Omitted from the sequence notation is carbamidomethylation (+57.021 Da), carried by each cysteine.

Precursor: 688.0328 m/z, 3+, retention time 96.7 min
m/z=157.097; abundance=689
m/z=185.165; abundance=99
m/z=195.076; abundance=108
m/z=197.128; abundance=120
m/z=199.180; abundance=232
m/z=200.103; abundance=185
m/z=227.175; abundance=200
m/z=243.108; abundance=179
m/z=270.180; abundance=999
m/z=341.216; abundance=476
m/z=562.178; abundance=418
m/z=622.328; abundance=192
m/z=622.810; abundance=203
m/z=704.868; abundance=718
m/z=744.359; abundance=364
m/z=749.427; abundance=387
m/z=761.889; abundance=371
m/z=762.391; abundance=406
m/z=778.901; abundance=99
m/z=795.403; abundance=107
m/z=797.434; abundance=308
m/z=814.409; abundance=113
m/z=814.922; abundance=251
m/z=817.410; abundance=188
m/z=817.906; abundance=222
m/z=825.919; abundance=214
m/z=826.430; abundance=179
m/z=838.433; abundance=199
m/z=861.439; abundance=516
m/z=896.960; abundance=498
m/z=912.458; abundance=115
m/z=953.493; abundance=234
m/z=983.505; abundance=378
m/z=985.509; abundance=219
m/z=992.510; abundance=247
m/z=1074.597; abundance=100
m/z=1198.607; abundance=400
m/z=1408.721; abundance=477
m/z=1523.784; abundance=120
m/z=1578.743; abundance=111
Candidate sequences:
#1 (+43.01)-LLAAQNPLSQADRPHQLF 0.99
Molecular formula: C91H144N28O27
Share of listed intensity explained: 65%
Bond coverage: 10 of 17
Protein's organism: Homo sapiens
Residues whose order the peaks leave open: P7-L8, S9-Q10, R13-F18
Peak annotations: 157.097 -> b1 | 200.103 -> internal AQ | 243.108 -> internal QN | 270.180 -> b2 | 341.216 -> b3 | 704.868 -> y12 2+ | 761.889 -> y13 2+ | 762.391 -> y13 2+ 13C | 797.434 -> y6 | 817.410 -> y14-NH3 2+ | 817.906 -> y14-NH3 2+ 13C | 825.919 -> y14 2+ | 861.439 -> y15 2+ | 896.960 -> y16 2+ | 912.458 -> y7 | 953.493 -> y17 2+ | 983.505 -> y8 | 1198.607 -> y10 | 1408.721 -> y12

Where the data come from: Material from Homo sapiens was analysed. Sample conditions: strain: NB4; material: cells; medium: RPMI-1640; method: label-free nanoLC-MS/MS, Q Exactive, Top10 HCD. Fragmented using HCD.